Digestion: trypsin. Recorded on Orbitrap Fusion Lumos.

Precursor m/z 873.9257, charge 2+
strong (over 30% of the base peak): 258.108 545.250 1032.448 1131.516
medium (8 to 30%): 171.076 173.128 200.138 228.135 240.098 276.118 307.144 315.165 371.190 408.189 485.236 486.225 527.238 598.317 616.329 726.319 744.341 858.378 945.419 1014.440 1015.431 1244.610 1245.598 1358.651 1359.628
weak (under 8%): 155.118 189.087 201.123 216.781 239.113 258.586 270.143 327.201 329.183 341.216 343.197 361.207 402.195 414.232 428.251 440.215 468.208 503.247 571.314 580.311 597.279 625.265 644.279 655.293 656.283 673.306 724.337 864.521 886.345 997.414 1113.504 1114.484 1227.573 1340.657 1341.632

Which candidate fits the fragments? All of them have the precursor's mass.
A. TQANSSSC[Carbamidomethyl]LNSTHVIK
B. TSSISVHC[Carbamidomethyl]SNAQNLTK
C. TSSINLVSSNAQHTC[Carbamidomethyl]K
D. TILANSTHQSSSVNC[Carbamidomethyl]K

C

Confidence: firm, 99%
Matched peaks: y9 1032.448, y10 1131.516, y4 545.250, b3-H2O 258.108, y8 945.419, y12 1358.651, int(IN) 228.135, y3 408.189, b4-H2O 371.190, int(SIN) 315.165, y4-H2O 527.238, y9-H2O 1014.440, b6-H2O 598.317, b2-H2O 171.076, y11 1244.610, b3 276.118, int(IN-CO) 200.138, b6 616.329, b5-H2O 485.236, int(SI-CO) 173.128, y2 307.144, y6 744.341, y9-NH3 1015.431, y7 858.378, b5-NH3 486.225, y10-H2O 1113.504, b2 189.087, y12-NH3 1341.632, y10-NH3 1114.484, int(SI) 201.123, int(SINL) 428.251, b5 503.247, int(NLV) 327.201, y5-H2O 655.293, y5 673.306, int(INL) 341.216, y5-NH3 656.283, int(HT) 239.113, int(SSIN) 402.195, y11-NH3 1227.573, int(NLVS) 414.232